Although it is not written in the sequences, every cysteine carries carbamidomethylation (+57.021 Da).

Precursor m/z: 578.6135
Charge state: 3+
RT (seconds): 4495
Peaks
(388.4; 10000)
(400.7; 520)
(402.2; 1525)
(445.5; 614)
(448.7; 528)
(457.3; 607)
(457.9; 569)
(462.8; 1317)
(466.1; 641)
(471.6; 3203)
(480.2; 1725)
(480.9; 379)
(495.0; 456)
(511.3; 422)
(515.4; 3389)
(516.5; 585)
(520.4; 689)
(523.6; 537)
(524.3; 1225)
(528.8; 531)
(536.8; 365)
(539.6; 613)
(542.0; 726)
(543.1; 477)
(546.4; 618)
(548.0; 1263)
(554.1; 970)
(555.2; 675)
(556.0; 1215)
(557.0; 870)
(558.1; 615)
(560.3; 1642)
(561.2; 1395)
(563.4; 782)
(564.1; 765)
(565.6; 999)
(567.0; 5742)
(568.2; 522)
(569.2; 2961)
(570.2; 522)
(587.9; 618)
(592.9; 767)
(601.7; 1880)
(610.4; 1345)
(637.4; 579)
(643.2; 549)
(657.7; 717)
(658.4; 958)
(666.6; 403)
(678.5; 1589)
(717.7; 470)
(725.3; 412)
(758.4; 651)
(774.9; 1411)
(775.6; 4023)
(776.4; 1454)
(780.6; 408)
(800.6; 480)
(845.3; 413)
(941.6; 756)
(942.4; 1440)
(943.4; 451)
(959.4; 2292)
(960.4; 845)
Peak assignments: 402.2 [y3], 515.4 [y4], 678.5 [y5], 775.6 [y6], 388.4 [y6^2], 445.5 [y7^2], 546.4 [y9^2], 643.2 [b6], 758.4 [b7], 845.3 [b8], 959.4 [b9], 528.8 [b10^2], 610.4 [b11^2], 471.6 [b9-18^2 or b9-17^2], 516.5 [y4 13C], 776.4 [y6 13C], 960.4 [b9 13C]
Match: FSHDGVDSNPYINIR (prob. 99%)
Calculated mass: 1732.8169 Da; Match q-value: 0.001; Species: Saccharomyces cerevisiae; Precursor neutral mass: 1732.819 Da

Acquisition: Sample organism: Saccharomyces cerevisiae. Recorded for this sample: run type: fraction series; material: daughter cells; time: one synchronized cell cycle from virgin G1 cells; fraction: 8. The peptides result from digestion with trypsin. MS/MS acquired on LTQ Orbitrap. Low-resolution MS/MS; allow 0.5 m/z on fragment masses.